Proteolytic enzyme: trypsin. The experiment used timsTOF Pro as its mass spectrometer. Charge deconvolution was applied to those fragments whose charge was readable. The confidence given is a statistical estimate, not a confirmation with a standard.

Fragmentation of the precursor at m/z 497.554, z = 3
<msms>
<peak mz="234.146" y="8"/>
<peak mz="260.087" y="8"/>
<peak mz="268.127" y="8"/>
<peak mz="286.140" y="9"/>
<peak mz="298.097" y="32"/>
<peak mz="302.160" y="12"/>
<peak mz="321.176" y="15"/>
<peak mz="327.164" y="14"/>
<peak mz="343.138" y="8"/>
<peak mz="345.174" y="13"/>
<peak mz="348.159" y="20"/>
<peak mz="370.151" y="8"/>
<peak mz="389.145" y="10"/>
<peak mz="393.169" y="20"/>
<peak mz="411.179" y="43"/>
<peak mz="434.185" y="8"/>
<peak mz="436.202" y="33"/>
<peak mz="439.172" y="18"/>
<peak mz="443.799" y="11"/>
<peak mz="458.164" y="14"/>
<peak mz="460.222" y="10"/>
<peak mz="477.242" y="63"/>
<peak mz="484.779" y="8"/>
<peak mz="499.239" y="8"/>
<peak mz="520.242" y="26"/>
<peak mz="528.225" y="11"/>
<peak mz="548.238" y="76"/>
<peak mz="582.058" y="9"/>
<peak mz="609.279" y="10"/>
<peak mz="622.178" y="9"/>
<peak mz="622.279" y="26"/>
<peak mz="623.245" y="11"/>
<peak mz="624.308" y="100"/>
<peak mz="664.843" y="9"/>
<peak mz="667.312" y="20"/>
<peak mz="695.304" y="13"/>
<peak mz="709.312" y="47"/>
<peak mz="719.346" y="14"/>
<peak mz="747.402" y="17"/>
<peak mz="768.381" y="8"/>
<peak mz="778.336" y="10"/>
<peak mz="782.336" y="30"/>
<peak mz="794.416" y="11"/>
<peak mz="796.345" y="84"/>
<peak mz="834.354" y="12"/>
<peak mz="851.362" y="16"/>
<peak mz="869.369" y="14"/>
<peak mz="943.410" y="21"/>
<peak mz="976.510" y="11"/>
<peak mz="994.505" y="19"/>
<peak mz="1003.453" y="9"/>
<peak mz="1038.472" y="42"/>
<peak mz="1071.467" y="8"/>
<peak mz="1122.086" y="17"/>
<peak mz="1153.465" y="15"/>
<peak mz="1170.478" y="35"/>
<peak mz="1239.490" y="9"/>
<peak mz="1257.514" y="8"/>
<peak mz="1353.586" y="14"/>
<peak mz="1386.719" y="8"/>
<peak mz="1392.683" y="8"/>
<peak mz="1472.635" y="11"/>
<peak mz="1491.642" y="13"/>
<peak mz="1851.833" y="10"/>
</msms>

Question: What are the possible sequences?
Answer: HC[Carbamidomethyl]LHFSSWDSSK
Chance of being right: 99%

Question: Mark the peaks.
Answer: y2 (234.146), b2 (298.097), y3 (321.176), b5^2+ (348.159), int(SWD) (389.145), b3-H2O (393.169), b3 (411.179), y4 (436.202), a4 (520.242), b8^2+ (528.225), b4 (548.238), y5 (622.279), a5 (667.312), b5 (695.304), y6 (709.312), y7-H2O (778.336), b6 (782.336), y7 (796.345), b7-H2O (851.362), b7 (869.369), y8 (943.410), b9 (1170.478), b10-H2O (1239.490), b10 (1257.514), y11 (1353.586)

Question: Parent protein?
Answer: WD repeat and HMG-box DNA-binding protein 1 (Wdhd1, P59328), residues 505 to 516.

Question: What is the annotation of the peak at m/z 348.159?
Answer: The peak at m/z 348.159 is the ion b5^2+, which here means the first 5 residues (HCLHF), charge 2+.

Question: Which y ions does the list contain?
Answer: y2, y3, y4, y5, y6, y7, y8 and y11.

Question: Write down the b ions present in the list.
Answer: b2, b3, b4, b5, b6, b7, b8, b9 and b10.